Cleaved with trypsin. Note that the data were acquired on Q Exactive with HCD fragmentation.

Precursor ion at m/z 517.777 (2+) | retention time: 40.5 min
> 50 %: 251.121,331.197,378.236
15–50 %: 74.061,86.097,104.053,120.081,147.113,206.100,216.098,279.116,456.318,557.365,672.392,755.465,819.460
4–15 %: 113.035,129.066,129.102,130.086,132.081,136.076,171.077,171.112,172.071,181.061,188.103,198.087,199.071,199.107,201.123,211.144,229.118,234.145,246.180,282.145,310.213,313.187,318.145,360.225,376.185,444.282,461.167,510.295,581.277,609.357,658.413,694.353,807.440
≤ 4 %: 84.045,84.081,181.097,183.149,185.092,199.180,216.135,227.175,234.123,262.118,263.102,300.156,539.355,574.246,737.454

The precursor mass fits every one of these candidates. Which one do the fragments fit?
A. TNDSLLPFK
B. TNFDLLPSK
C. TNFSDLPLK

Option B.

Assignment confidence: 90%
Peak annotations: 331.197 is y3, 216.098 is b2, 557.365 is y5, 74.061 is a1, 147.113 is y1, 819.460 is y7, 120.081 is imm(F), 86.097 is imm(L/I), 672.392 is y6, 444.282 is y4, 201.123 is internal-DL-CO, 229.118 is internal-DL, 199.071 is b2-NH3, 461.167 is b4-NH3, 129.102 is y1-H2O, 234.145 is y2, 376.185 is internal-FDL, 313.187 is y3-H2O, 188.103 is a2, 211.144 is internal-LP, 130.086 is y1-NH3, 198.087 is b2-H2O, 234.123 is internal-NF-CO, 84.081 is imm(K-NH3), 539.355 is y5-H2O, 574.246 is b5-NH3, 185.092 is internal-PS, 199.180 is internal-LL-CO, 183.149 is internal-LP-CO, 227.175 is internal-LL, 262.118 is internal-NF, 263.102 is internal-FD, 216.135 is y2-H2O